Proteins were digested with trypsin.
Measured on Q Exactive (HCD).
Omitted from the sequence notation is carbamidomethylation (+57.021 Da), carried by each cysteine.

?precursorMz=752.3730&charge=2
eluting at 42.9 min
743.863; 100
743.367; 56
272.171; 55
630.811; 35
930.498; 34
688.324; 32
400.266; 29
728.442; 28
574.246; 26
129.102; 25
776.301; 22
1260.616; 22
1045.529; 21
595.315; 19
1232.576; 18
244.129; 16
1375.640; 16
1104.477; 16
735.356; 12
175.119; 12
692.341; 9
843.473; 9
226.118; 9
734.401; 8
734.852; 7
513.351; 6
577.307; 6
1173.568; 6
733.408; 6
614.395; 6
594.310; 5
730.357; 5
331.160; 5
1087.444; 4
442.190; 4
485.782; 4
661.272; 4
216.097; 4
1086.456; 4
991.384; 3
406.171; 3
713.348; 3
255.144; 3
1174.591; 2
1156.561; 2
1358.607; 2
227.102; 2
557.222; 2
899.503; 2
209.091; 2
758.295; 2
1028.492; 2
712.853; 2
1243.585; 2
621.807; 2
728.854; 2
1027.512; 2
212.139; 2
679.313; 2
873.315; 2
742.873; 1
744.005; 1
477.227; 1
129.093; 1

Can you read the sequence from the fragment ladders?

The neutral mass of the precursor (m/z 752.3730, 2+) is 1502.731 Da.

Reading from the C-terminal end, the y series starts at water plus a proton (19.018):
y1 175.119: +156.101 = R
y2 272.171: +97.052 = P
y3 400.266: +128.095 = K
y4 513.351: +113.085 = L/I
y5 614.395: +101.044 = T
y6 728.442: +114.047 = N
y7 843.473: +115.031 = D
y8 930.498: +87.025 = S
y9 1045.529: +115.031 = D
y11 1260.616: +215.087 = a gap (could be N + T, or Q + S, in either order)
y12 1375.640: +115.024 = D
Subtracting the last y ion from MH+: 128.10 = K

The b ladder begins at 1.007 (a proton) and is read from the N-terminus:
b2 244.129: +243.122 = a gap (could be D + K, or R + S, in either order)
b3 331.160: +87.031 = S
b5 574.246: +243.086 = a gap (could be D + Q, or E + N, or G + W, in either order)
b6 661.272: +87.026 = S
b7 776.301: +115.029 = D
b 1104.477: +328.176 = residues left unassigned
b 1232.576: +128.099 = K
Gap from the last b ion to MH+ - H2O: 253.15 = a gap (could be P + R, in either order)

Joining the ladders at b 331.160 and y 1045.529: 128.06 = Q

The assignment is KDSQDSDNTIKPR, and calculation gives its mass as 1502.732 Da. Caveat: nothing in these steps tells L from I.

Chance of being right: 99%
Assigned peaks: y1 (175.119), int(SQ) (216.097), b2-H2O (226.118), b2-NH3 (227.102), b2 (244.129), y2-NH3 (255.144), y2 (272.171), b3 (331.160), y3 (400.266), b4-NH3 (442.190), y4 (513.351), b5-NH3 (557.222), b5 (574.246), y5 (614.395), y11-H2O^2 (621.807), y11^2 (630.811), b6 (661.272), y12-H2O^2 (679.313), y12^2 (688.324), y6 (728.442), precursor-H2O^2 (743.367), precursor-NH3^2 (743.863), b7-H2O (758.295), b7 (776.301), y7 (843.473), b8-NH3 (873.315), y8 (930.498), y9-H2O (1027.512), y9-NH3 (1028.492), y9 (1045.529), b10-NH3 (1087.444), b10 (1104.477), y10-NH3 (1156.561), b11 (1232.576), y11-NH3 (1243.585), y11 (1260.616), y12-NH3 (1358.607), y12 (1375.640)